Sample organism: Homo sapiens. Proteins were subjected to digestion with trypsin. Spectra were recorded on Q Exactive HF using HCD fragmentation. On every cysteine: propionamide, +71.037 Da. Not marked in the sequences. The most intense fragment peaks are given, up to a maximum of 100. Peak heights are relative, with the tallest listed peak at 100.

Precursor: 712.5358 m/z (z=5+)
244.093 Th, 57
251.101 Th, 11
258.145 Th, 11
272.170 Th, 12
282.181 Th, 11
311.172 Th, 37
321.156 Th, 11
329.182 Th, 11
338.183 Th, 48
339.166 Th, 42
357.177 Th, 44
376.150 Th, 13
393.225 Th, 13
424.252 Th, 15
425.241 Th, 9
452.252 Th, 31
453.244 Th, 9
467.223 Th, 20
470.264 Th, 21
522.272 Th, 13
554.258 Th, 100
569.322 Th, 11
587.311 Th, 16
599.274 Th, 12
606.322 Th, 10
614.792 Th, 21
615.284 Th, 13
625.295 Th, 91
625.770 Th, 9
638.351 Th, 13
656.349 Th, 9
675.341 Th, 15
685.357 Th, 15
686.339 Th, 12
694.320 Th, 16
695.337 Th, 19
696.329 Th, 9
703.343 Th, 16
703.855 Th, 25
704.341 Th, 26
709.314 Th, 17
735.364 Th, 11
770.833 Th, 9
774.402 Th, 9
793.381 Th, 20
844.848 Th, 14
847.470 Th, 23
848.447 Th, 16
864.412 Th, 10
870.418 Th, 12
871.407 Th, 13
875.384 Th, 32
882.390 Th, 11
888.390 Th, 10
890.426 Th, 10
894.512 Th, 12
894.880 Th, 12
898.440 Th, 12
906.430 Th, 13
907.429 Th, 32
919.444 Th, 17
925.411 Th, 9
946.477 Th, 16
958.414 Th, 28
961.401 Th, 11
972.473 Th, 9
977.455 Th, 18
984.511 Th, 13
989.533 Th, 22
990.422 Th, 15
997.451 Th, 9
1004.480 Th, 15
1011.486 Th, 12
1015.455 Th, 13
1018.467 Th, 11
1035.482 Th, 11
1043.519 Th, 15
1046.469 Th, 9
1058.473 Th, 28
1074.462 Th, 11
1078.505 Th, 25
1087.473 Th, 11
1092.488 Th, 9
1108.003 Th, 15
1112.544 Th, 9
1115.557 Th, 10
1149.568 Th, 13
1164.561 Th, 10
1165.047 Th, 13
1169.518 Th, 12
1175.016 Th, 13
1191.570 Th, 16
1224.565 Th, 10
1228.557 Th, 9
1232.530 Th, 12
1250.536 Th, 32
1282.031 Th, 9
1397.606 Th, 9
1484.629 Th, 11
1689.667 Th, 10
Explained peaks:
554.258  y4
625.295  y5
244.093  b2
338.183  y2
357.177  b3
339.166  b3-H2O
1250.536  y10
875.384  y7
452.252  b4-H2O
470.264  b4
467.223  y3
694.320  y6-H2O
990.422  y8
638.351  b6-H2O
376.150  internal PYD
1232.530  y10-H2O
961.401  y15(2+)
329.182  a3
1484.629  y12
321.156  y2-NH3
258.145  internal SLG
569.322  b5
997.451  y26(3+)
1282.031  y21(2+)
1397.606  y11
625.770  y10(2+)
656.349  b6
Proposed sequence: ENILVSLGAVGEGFHNYHHSFPYDYSASEYR - 99%
Modifications: none | Calculated mass: 3557.6276 Da | Mass error: +4.2 ppm | Backbone bonds with an ion: 16 of 30 | Protein: Stearoyl-CoA desaturase (SCD, O00767) | Order not fixed by the main ion series: E1-N2, L7-V10, G11-N16, Y17-H19, P22-Y23, Y25-S26, Y30-R31